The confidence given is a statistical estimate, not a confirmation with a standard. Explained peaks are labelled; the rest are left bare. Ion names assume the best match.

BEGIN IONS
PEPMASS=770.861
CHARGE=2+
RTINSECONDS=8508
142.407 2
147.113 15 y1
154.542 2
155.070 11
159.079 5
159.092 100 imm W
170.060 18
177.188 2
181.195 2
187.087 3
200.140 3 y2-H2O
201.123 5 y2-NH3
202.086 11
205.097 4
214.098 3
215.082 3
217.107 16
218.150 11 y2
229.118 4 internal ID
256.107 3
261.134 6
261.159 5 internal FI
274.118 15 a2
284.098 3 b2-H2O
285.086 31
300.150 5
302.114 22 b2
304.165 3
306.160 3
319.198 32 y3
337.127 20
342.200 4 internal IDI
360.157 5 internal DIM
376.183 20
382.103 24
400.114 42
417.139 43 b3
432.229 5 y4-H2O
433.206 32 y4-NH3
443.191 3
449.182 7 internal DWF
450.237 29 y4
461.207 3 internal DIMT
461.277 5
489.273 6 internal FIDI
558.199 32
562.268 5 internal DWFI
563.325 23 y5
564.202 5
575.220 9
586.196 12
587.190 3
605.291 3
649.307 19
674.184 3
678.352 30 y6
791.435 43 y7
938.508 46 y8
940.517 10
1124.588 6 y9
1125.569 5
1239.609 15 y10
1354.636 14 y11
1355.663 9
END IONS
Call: WDDWFIDIMTAK, probability 99%
Mods: none
Calculated monoisotopic mass: 1539.7068 Da
Backbone bonds with an ion: 11 of 11
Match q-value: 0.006
Cleavage: one end was not made by the enzyme
Stretches of unproven order: none

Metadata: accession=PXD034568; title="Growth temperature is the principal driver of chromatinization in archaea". Sample conditions: organism: Methanomassiliicoccus luminyensis; strain: DSM 25720; material: cells; extract: whole cell extract; time: 10 days growth. Enzymatic digestion was performed using trypsin. Which instrument and fragmentation? Q Exactive and HCD.